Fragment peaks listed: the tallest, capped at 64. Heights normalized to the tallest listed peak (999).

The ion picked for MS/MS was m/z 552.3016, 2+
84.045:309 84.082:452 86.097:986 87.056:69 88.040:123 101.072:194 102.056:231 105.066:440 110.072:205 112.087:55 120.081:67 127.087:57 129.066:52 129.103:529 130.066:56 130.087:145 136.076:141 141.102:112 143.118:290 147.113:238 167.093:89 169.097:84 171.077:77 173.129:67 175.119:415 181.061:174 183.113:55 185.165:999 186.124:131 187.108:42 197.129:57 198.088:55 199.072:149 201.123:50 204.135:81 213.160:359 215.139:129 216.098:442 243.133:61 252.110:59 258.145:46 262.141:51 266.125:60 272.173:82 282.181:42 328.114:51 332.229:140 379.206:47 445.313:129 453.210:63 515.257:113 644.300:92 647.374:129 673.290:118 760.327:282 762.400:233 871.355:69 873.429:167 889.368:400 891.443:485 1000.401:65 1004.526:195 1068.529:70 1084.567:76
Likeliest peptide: VLEDSDLK[+57.0215]K - likely, 75%; or other - long shot, 25%
Neutral mass: 1102.589 Da
Peak identities:
a2	185.165
imm. L/I	86.097
y1-H2O	129.103
y7	891.443
imm. K-NH3	84.082
b2	213.160
imm. E-H2O	84.045
y1	147.113
y6	762.400
imm. E	102.056
y8	1004.526
y7-H2O	873.429
y1-NH3	130.087
y2	332.229
y5	647.374
y3	445.313
imm. D	88.040

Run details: The sample derives from Mus musculus. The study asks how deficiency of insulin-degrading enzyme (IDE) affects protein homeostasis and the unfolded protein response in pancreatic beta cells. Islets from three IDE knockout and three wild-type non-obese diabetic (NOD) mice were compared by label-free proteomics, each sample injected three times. Experimental condition: strain: NOD; material: pancreatic islets. Proteolysis was carried out with trypsin. Acquisition instrument: timsTOF. The software merged each recognised isotope cluster into one peak at charge 1.